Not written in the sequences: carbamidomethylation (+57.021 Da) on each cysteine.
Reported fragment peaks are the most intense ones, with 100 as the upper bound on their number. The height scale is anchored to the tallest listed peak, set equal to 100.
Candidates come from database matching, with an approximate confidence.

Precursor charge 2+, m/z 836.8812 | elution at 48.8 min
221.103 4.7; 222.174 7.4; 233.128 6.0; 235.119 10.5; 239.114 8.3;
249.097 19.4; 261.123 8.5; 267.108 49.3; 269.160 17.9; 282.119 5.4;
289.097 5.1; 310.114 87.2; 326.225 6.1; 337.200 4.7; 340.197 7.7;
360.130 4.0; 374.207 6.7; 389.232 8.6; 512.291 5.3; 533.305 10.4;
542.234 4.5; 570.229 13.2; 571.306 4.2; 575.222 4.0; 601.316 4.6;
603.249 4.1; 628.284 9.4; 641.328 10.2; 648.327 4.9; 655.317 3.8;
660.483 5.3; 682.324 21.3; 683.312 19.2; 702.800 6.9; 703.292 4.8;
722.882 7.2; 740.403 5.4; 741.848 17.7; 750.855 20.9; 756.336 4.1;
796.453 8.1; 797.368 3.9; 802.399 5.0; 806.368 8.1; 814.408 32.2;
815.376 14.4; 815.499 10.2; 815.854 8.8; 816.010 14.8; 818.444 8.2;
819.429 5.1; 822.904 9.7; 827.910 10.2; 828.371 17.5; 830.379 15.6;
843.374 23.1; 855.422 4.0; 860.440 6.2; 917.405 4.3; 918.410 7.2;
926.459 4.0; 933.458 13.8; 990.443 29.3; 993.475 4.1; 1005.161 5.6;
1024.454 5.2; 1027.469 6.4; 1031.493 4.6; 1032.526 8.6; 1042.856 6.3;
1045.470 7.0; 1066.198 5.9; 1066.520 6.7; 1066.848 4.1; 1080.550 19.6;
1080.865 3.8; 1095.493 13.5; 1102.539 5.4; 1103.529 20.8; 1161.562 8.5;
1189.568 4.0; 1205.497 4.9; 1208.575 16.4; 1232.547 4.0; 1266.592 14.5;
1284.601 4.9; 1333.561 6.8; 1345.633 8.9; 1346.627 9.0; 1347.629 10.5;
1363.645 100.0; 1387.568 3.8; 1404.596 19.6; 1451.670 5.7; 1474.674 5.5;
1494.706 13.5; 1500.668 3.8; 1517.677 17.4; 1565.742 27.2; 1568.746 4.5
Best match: (+43.01)-EHPYLFSQCQAIH (0.99)
Mods: carbamylation on the N-terminus; Formula: C74H105N21O22S; Precursor mass error: +0.9 ppm; Matched intensity: 53%; Source protein: Leukotriene A-4 hydrolase (LTA4H, P09960); Order taken from the database: none
What each peak is:
int(PY-CO): 233.13
int(HP): 235.12
int(PY): 261.12
y2: 269.16
a2: 282.12
int(QC): 289.10
b2: 310.11
y3: 340.20
int(CQA): 360.13
int(PYL): 374.21
a4: 542.23
b4: 570.23
b9++: 603.25
y5: 628.28
a5: 655.32
y11++: 682.32
b5: 683.31
b11++: 702.80
y12-H2O++: 741.85
y12++: 750.86
y6: 756.34
precursor-NH3++: 828.37
b6: 830.38
y7: 843.37
b7: 917.41
y8: 990.44
b8-H2O: 1027.47
b8: 1045.47
y9: 1103.53
b9: 1205.50
y10: 1266.59
b10: 1333.56
y11-H2O: 1345.63
y11-NH3: 1346.63
y11-NH3 M+1: 1347.63
y11: 1363.65
b11-NH3: 1387.57
b11: 1404.60
b12: 1517.68

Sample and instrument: Sampled organism(s): Homo sapiens. Experimental condition: strain: BT-474; material: cultured breast cancer cells; extract: full proteome, hydrophilic strong anion exchange fractionation; fraction: 17. Fragmentation = HCD.